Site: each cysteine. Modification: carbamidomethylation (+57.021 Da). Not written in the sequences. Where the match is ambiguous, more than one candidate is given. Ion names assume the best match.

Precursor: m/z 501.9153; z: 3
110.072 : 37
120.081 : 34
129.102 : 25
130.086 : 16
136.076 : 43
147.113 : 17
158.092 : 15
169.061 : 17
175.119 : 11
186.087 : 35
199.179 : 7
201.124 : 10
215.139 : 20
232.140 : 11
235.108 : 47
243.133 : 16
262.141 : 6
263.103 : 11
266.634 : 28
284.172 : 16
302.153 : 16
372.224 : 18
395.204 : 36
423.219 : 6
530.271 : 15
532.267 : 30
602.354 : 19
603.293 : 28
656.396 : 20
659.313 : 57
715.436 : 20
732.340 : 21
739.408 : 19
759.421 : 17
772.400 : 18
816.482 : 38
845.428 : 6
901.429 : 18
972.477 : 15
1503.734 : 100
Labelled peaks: 110.072 H immonium | 120.081 F immonium | 136.076 Y immonium | 158.092 y1-NH3 | 175.119 y1 | 215.139 int. EL-CO | 232.140 y2 | 243.133 int. EL | 266.634 y4^2 | 302.153 y5^2 | 395.204 y3 | 423.219 y7^2 | 530.271 b4 | 532.267 y4 | 603.293 y5 | 659.313 b5 | 732.340 y6 | 772.400 b6 | 845.428 y7 | 901.429 b7 | 972.477 b8 | 1503.734 precursor
Rank 1: REPFELEAHYGR
Match probability: 0.99
Modified residues: none
Chemical formula: C67H98N20O20
Backbone bonds with an ion: 8 of 11
Organism: Nematostella vectensis
Precursor neutral mass: 1502.724 Da
Order taken from the database: R1-F4

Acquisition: Sample organism: Nematostella vectensis. The enzyme used for digestion was trypsin. Data acquired on Q Exactive. Peaks come from MaxQuant's processed lists, in which most multiply charged fragments are given as 1+.